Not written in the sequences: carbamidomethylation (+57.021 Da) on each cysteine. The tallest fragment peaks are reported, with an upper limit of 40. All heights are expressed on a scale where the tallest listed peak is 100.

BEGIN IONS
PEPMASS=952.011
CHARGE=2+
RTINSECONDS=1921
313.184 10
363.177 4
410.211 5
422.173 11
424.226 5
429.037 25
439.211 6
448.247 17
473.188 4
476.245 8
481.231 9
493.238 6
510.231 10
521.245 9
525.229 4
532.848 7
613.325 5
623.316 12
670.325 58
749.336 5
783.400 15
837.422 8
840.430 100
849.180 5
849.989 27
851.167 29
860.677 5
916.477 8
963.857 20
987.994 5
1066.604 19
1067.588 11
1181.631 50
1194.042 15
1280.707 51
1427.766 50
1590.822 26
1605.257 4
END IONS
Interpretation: IAQYFVDLLGIGFSGFR
Match confidence: 99%
Lower-ranked matches: none
Modifications: none
Formula: C92H135N21O23
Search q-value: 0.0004
Marked peaks: y8 = 840.430, y6 = 670.325, y12 = 1280.707, y11 = 1181.631, y13 = 1427.766, y14 = 1590.822, y10 = 1066.604, y7 = 783.400, b5 = 623.316, b3 = 313.184, int(AQYF) = 510.231, b4 = 476.245, b7 = 837.422, int(YFVD) = 525.229

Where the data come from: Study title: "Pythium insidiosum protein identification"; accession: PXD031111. Sample origin: Pythium sp. PV So7. Experimental condition: strain: Pi-S; material: cell-free culture filtrate; medium: Sabouraud dextrose broth; time: 7 days; treatment: 37 °C (body temperature). Digestion: trypsin. Source instrument: Bruker Daltonics micrOTOF series.